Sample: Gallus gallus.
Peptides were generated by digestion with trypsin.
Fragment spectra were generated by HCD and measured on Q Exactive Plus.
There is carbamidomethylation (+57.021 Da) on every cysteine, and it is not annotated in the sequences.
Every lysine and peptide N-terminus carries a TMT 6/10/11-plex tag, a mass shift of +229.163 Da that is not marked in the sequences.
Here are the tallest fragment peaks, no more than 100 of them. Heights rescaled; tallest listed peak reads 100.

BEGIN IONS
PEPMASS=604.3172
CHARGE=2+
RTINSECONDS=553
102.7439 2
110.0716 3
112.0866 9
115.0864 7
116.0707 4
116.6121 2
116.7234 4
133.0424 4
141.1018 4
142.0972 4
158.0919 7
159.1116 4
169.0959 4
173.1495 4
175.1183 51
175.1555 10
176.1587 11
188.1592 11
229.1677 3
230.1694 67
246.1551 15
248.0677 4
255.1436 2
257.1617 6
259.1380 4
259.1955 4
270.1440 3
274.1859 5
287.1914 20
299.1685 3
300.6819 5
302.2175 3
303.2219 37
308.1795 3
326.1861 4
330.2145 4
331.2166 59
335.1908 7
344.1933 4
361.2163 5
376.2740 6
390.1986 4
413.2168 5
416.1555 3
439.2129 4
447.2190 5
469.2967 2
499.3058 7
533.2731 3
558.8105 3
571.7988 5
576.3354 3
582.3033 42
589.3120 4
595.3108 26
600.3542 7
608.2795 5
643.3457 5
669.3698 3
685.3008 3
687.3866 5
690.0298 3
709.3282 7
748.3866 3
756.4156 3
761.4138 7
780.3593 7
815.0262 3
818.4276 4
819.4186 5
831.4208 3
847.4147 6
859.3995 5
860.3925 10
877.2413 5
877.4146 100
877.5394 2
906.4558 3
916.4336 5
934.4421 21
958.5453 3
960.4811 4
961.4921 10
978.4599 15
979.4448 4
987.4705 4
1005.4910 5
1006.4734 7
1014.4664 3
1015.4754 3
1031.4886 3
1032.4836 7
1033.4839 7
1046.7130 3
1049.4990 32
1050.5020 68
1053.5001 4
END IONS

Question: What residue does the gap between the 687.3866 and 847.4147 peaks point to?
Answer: gap=160.0281; residue=cysteine (C) with carbamidomethylation; residue mass=160.0306

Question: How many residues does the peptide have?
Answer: 9 residues.

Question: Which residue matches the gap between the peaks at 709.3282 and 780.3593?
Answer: Gap: 71.0311 | Match: alanine (A) | Residue mass: 71.0371

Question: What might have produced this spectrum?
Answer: TPATSCSVR - high, 99%

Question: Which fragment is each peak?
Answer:
- 112.0866: imm. R-NH3
- 133.0424: imm. C(cam)
- 141.1018: PA-CO internal
- 158.0919: y1-NH3+
- 169.0959: PA internal
- 175.1183: y1+
- 230.1694: whole tag
- 248.0677: SC internal
- 257.1617: y2-NH3+
- 270.1440: PAT internal
- 274.1859: y2+
- 303.2219: a1+
- 331.2166: b1+
- 344.1933: y3-NH3+
- 361.2163: y3+
- 439.2129: y8++
- 499.3058: b3+
- 595.3108: parent-H2O++
- 600.3542: b4+
- 608.2795: y5+
- 669.3698: b5-H2O+
- 687.3866: b5+
- 709.3282: y6+
- 780.3593: y7+
- 819.4186: a6+
- 847.4147: b6+
- 859.3995: y8-H2O+
- 860.3925: y8-NH3+
- 877.4146: y8+
- 906.4558: a7+
- 916.4336: b7-H2O+
- 934.4421: b7+

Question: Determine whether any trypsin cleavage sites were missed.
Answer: No missed sites.

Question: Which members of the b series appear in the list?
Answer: b1, b3, b4, b5, b6 and b7.